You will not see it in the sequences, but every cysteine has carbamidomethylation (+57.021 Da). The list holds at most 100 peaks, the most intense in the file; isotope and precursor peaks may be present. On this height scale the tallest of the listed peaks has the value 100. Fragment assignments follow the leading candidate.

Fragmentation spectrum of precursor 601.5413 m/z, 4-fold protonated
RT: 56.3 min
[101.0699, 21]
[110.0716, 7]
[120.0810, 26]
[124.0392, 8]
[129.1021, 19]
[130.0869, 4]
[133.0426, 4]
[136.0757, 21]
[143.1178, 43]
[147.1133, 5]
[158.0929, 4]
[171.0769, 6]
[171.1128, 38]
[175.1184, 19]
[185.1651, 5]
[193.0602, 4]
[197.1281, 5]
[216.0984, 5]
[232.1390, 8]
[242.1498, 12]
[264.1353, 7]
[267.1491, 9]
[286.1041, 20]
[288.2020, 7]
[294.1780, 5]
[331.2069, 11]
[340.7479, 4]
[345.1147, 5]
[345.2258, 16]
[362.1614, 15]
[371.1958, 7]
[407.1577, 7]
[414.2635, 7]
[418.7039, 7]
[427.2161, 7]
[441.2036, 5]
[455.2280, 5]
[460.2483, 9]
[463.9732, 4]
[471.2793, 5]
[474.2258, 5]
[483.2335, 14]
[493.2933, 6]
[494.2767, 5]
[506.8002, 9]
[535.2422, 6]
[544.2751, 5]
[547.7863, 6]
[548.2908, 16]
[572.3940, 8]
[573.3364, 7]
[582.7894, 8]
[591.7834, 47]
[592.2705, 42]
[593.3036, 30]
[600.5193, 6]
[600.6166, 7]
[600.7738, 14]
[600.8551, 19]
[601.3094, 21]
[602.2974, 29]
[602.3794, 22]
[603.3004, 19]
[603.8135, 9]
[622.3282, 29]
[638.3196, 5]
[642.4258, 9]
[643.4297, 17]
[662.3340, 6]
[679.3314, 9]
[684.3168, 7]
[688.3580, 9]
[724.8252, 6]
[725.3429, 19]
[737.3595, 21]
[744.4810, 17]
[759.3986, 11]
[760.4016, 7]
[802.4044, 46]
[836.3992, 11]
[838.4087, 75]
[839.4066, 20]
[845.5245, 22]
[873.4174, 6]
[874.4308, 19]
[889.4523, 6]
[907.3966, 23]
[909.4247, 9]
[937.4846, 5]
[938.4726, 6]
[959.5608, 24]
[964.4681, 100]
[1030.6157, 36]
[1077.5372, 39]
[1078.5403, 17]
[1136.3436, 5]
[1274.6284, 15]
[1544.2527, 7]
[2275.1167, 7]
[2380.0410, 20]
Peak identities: 175.1184 [y_1 +R], 331.2069 [y_3 +GV], 494.2767 [y_4 +Y], 622.3282 [y_5 +Q], 737.3595 [y_6 +D], 838.4087 [y_7 +T], 937.4846 [y_8 +V], 362.1614 [b_6²⁺], 836.3992 [b_7 +I], 418.7039 [b_7²⁺], 964.4681 [b_8 +Q], 1077.5372 [b_9 +L], 158.0929 [y_1-NH3], 474.2258 [b_8-NH3²⁺], 724.8252 [b_12-H2O²⁺], 725.3429 [b_12-NH3²⁺], 407.1577 [int. DQY], 101.0699 [Imm-Q], 110.0716 [Imm-H], 133.0426 [Imm-C(cam)], 136.0757 [Imm-Y], 839.4066 [y_7 13C], 1078.5403 [b_9 13C]
Proposed sequence: HREGENIQLQCTVTDQYGVR (99%)
Modifications: only the fixed ones
Molecular formula: C99H159N33O35S
Monoisotopic mass: 2402.1397 Da
Error: -1.5 ppm
Intensity explained: 32%
Backbone bonds with an ion: 11 of 19
Taxon: Drosophila melanogaster
Precursor neutral mass: 2402.136 Da
Residues whose order the peaks leave open: H1-N6, Q10-T12, G18-V19

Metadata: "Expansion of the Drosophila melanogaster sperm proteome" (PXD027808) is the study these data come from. The sample analysed here came from Drosophila melanogaster. The sample: strain: w1118; material: sperm from seminal vesicles; time: 7 days old; medium: cornmeal medium. Enzymatic digestion was performed using trypsin. Spectra from Q Exactive.